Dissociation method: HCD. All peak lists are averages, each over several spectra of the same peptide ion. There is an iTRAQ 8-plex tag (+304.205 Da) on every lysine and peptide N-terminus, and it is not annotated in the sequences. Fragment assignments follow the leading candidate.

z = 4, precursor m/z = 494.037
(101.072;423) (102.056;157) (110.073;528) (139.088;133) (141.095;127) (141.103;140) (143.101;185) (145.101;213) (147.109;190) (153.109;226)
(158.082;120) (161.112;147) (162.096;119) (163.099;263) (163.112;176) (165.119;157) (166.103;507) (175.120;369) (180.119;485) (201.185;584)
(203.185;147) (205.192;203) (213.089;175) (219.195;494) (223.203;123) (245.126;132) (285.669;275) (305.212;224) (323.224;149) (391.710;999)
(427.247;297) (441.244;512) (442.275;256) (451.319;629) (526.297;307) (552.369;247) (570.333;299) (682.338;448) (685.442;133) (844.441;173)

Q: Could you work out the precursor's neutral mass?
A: 1972.119 Da, found by subtracting 1.00728 from the m/z and multiplying the difference by 4.

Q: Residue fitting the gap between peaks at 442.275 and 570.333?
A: The spacing of 128.058 matches glutamine (Q), whose residue mass is 128.059.

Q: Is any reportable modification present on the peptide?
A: None.

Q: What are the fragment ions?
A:
  451.319 y1 +K
  552.369 y2 +T
  442.275 b1 +H
  570.333 b2 +Q
  285.669 b2^2
  391.710 b4^2 +PD
  441.244 b5^2 +V
  526.297 b7^2 +IG
  101.072 Imm-Q
  102.056 Imm-E
  110.073 Imm-H
  305.212 whole tag

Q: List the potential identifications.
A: HQPDVIGLQETK
Match confidence: 99%
Alternatives: none close

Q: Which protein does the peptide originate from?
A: Exodeoxyribonuclease III (xthA, P09030), residues 25 to 36.

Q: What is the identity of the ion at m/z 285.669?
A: You are looking at b2^2 at m/z 285.669, which corresponds to the first 2 residues (HQ), charge 2+.

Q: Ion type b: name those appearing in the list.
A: b1, b2, b4, b5 and b7.